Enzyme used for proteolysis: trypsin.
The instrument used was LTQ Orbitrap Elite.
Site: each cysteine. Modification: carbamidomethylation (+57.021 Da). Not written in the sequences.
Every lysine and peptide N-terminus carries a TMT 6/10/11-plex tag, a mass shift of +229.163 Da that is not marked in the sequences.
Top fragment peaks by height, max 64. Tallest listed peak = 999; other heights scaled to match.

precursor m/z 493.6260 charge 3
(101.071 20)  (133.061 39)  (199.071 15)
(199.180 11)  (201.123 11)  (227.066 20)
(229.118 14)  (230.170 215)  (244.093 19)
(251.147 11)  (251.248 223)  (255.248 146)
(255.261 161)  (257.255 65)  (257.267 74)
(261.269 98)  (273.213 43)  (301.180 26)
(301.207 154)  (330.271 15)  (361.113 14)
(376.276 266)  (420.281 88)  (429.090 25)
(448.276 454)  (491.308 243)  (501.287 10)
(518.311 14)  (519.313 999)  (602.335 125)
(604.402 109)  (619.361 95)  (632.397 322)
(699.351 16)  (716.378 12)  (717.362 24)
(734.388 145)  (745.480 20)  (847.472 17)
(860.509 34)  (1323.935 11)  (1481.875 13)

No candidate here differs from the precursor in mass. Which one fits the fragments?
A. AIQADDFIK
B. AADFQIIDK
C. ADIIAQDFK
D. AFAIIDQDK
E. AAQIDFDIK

D
How many b and y ions does each candidate match? 2 for A, 3 for B, 2 for C, 11 for D and 2 for E.

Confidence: almost certain, 99%
Fragment annotation: 376.276 = y(1), 491.308 = y(2), 619.361 = y(3), 734.388 = y(4), 847.472 = y(5), 301.207 = b(1), 448.276 = b(2), 519.313 = b(3), 632.397 = b(4), 745.480 = b(5), 860.509 = b(6), 602.335 = y(3)-NH3, 301.180 = y(3)-H2O^2+, 716.378 = y(4)-H2O, 717.362 = y(4)-NH3, 273.213 = a(1), 420.281 = a(2), 604.402 = a(4), 201.123 = internal ID-CO, 229.118 = internal ID, 244.093 = internal DQ, 101.071 = immonium Q, 230.170 = tag ion